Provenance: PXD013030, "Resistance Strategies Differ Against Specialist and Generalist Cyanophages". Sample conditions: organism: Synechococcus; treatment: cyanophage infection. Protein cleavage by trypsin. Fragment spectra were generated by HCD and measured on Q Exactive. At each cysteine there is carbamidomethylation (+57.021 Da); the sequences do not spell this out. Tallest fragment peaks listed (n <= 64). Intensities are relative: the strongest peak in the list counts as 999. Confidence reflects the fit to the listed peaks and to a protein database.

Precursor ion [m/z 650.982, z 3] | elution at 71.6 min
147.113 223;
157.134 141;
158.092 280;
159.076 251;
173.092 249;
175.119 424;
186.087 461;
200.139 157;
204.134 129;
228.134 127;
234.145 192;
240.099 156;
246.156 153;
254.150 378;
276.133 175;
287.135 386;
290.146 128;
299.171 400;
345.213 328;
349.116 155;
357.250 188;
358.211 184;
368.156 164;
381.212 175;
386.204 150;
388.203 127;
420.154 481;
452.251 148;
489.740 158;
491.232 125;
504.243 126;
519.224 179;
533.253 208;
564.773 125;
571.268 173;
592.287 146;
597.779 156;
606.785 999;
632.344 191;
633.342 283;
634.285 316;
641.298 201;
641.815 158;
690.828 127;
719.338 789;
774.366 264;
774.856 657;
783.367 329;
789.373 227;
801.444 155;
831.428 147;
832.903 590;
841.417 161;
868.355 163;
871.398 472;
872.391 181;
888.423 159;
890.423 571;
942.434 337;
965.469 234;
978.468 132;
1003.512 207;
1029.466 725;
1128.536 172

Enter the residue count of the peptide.
Peptide length = 18 residues.

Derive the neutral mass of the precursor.
1949.924 Da, where the mass equals 3 times (m/z − 1.00728).

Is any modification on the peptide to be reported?
None to report.

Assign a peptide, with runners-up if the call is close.
SAQVQGLSSDHSLHEEAR - near certain

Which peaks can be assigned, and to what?
158.092: y1-17, 159.076: b2, 175.119: y1, 246.156: y2, 287.135: b3, 299.171: int AQV, 358.211: a4, 386.204: b4, 489.740: y8^2, 504.243: y4, 634.285: y11^2, 641.298: y5, 690.828: y12^2, 719.338: y13^2, 774.366: y14-18^2, 774.856: y14-17^2, 783.367: y14^2, 832.903: y15^2, 841.417: y7, 888.423: y16-17^2, 978.468: y8
Probably mixed in: ATVSASM[+15.9949]NAAFSK (2+, m/z 650.81): 147.113: y1, 173.092: b2, 234.145: y2, 381.212: y3, 452.251: y4, 871.398: y8, 942.434: y9, 1029.466: y10, 1128.536: y11